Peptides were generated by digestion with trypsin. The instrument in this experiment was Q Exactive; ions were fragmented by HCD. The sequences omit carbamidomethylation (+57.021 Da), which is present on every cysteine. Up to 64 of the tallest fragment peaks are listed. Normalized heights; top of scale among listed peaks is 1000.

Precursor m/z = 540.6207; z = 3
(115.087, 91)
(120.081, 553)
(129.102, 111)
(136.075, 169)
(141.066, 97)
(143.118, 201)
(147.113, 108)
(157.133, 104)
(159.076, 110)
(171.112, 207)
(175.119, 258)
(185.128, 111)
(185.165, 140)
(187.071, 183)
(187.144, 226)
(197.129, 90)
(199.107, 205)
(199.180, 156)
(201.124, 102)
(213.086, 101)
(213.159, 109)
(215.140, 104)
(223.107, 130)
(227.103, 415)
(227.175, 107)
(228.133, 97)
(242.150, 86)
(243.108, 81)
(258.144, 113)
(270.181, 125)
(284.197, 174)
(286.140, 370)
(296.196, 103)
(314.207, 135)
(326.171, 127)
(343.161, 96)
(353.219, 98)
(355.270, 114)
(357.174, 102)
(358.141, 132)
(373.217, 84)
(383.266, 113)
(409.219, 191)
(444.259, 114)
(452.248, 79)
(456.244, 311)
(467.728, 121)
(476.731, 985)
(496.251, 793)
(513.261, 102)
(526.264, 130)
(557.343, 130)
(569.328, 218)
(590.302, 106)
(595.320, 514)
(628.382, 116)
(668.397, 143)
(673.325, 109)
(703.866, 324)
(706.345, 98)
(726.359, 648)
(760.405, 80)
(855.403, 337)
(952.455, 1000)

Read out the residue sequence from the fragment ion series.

Neutral mass 1618.840 Da (precursor m/z 540.6207, 3+).

y series, read from the C-terminus, beginning at water plus a proton (19.018):
y1 175.119: +156.101 = R
y3 409.219: +234.100 = perhaps A + Y, or F + S, or H + P (order unknown)
y4 496.251: +87.032 = S
y5 595.320: +99.069 = V
y6 726.359: +131.039 = M
y7 855.403: +129.044 = E
y8 952.455: +97.052 = P
From the final y ion to the whole peptide (MH+): 667.39 = an unread stretch

b ladder as read from the N-terminus, with a proton (1.007) as the base:
b 187.071: +186.064 = perhaps W, or A + D, or E + G (order unknown)
b 286.140: +99.069 = V
b 456.244: +170.104 = perhaps A + V, or G + L/I (order unknown)
b 569.328: +113.084 = L/I
b 668.397: +99.069 = V

Putting the steps together: <186.064>V<170.104>LVPEMVS<234.100>R. This is not a full sequence. Leu and Ile weigh the same, so both are written L.

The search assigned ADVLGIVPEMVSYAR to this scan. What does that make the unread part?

AD weighs 186.064, for the gap of 186.064.
LG weighs 170.106, for the gap of 170.104.
YA weighs 234.100, for the gap of 234.100.
Peptide mass: 1618.839 Da (calculated).

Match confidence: 99%
Peak labels:
imm Y	136.075
LG-CO internal	143.118
a2	159.076
LG internal	171.112
y1	175.119
VL-CO internal	185.165
b2	187.071
VP internal	197.129
PE-CO internal	199.107
VL internal	213.159
PE internal	227.103
a3	258.144
VLG internal	270.181
LGI internal	284.197
b3	286.140
VPE internal	326.171
PEM internal	358.141
VLGI internal	383.266
y3	409.219
b5	456.244
y8-H2O++	467.728
y8++	476.731
y4	496.251
y9++	526.264
b6	569.328
y5	595.320
b7	668.397
y6	726.359
y7	855.403
y8	952.455